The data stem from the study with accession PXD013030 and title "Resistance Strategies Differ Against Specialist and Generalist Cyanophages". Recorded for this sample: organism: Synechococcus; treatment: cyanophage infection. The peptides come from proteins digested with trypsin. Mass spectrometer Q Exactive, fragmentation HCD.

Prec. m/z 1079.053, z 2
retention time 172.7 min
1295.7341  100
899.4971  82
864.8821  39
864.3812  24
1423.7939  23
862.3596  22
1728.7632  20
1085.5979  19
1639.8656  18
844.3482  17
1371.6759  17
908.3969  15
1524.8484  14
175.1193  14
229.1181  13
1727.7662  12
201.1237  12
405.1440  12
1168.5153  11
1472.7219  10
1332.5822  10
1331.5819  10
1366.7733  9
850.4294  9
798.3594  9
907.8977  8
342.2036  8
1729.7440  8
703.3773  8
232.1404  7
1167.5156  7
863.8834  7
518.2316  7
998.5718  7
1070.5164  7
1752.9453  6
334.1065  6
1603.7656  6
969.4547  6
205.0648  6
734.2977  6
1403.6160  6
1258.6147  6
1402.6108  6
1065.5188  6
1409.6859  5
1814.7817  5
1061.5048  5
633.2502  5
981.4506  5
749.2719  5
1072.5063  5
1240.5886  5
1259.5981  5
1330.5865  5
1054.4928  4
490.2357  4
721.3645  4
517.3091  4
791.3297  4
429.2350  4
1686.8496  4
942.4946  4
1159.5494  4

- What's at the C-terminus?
  Arginine (R)

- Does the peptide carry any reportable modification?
  Yes, this peptide has oxidation on M2.

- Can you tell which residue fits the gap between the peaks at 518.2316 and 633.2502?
  That is a gap of 115.0186, so it matches aspartate (D) (residue mass 115.0269).

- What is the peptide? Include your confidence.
  GM[Oxidation]EIADTGAPISVPVGEATLGR
Probability correct: 0.95

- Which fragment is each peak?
  175.12 is y1, 201.12 is internal-IS, 205.06 is b2, 232.14 is y2, 334.11 is b3, 490.24 is a5, 517.31 is y5, 518.23 is b5, 633.25 is b6, 703.38 is y7, 734.30 is b7, 791.33 is b8, 798.36 is b9-CH4SO, 844.35 is b9-H2O, 862.36 is b9, 899.50 is y9, 998.57 is y10, 1054.49 is b11-H2O, 1070.52 is precursor-NH3(2+), 1072.51 is b11, 1085.60 is y11, 1159.55 is b12, 1240.59 is b13-H2O, 1258.61 is b13, 1295.73 is y13, 1366.77 is y14, 1423.79 is y15, 1524.85 is y16, 1639.87 is y17

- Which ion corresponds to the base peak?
  Peak m/z 1295.7341 -> y13: the last 13 residues (PISVPVGEATLGR), charge 1+.

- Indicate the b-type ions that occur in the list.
  b2, b3, b5, b6, b7, b8, b9, b11, b12 and b13.

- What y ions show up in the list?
  y1, y2, y5, y7, y9, y10, y11, y13, y14, y15, y16 and y17.